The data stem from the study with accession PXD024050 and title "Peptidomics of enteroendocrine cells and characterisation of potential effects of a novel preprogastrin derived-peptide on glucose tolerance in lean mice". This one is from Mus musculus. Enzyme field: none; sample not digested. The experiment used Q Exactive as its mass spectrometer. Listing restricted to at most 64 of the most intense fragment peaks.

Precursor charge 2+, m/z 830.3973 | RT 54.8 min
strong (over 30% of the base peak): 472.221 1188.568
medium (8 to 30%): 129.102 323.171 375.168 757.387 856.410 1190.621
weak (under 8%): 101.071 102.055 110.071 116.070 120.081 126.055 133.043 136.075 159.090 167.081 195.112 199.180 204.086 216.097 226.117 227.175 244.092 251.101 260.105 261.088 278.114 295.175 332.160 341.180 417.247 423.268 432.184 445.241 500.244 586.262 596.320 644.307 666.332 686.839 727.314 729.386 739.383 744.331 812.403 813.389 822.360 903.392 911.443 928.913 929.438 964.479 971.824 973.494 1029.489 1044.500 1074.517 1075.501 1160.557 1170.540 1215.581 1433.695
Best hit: IPAYPAGSPGYNPPQM
Confidence: high, 90%
Modifications: none
Calculated mass: 1658.7763 Da
Error: +2.3 ppm
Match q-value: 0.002
Order taken from the database: I1-Y4, P5-S8, P9-Y11, Q15-M16
Matched peaks: 472.221 is y4 | 1188.568 is b12 | 375.168 is y3 | 323.171 is internal PPQ | 757.387 is b8 | 1170.540 is b12-H2O | 903.392 is y8 | 136.075 is immonium Y | 226.117 is internal PQ | 586.262 is y5 | 739.383 is b8-H2O | 1074.517 is b11 | 432.184 is internal PGYN | 445.241 is b4 | 729.386 is a8 | 332.160 is internal PAY | 101.071 is immonium Q | 261.088 is y2-NH3 | 195.112 is internal PP | 260.105 is y2-H2O | 216.097 is internal AGS | 417.247 is a4 | 500.244 is internal PAYPA | 278.114 is y2